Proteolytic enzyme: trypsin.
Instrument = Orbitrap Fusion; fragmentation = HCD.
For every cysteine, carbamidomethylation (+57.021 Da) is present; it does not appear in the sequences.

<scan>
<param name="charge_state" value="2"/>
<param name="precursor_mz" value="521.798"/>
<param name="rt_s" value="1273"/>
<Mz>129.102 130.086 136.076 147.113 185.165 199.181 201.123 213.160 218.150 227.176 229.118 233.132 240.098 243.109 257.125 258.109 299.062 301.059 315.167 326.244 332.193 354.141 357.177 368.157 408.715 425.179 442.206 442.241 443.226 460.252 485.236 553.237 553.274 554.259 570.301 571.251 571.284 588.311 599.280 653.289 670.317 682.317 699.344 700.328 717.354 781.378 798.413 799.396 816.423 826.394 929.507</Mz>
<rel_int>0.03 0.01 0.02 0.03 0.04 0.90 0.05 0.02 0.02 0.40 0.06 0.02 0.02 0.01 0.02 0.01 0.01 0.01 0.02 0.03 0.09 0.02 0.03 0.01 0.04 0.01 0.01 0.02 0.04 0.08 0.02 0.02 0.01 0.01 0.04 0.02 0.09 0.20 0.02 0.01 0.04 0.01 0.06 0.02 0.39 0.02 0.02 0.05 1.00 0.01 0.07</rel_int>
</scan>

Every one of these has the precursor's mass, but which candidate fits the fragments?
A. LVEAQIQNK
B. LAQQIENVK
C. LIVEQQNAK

Answer: C (LIVEQQNAK). b and y ion matches: 3 for A, 2 for B and 11 for C.

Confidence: 0.99
Peak annotations: 129.10 [y1-H2O] | 130.09 [y1-NH3] | 147.11 [y1] | 185.17 [internal-IV-CO] | 199.18 [a2] | 201.12 [y2-NH3] | 213.16 [internal-IV] | 218.15 [y2] | 227.18 [b2] | 229.12 [internal-VE] | 240.10 [internal-EQ-H2O] | 243.11 [internal-QN] | 257.13 [internal-QQ] | 258.11 [internal-EQ] | 315.17 [y3-NH3] | 326.24 [b3] | 332.19 [y3] | 357.18 [internal-VEQ] | 408.72 [y7++] | 442.21 [internal-QQNA] | 442.24 [y4-H2O] | 443.23 [y4-NH3] | 460.25 [y4] | 485.24 [internal-VEQQ] | 571.28 [y5-NH3] | 588.31 [y5] | 699.34 [y6-H2O] | 700.33 [y6-NH3] | 717.35 [y6] | 798.41 [y7-H2O] | 799.40 [y7-NH3] | 816.42 [y7] | 929.51 [y8]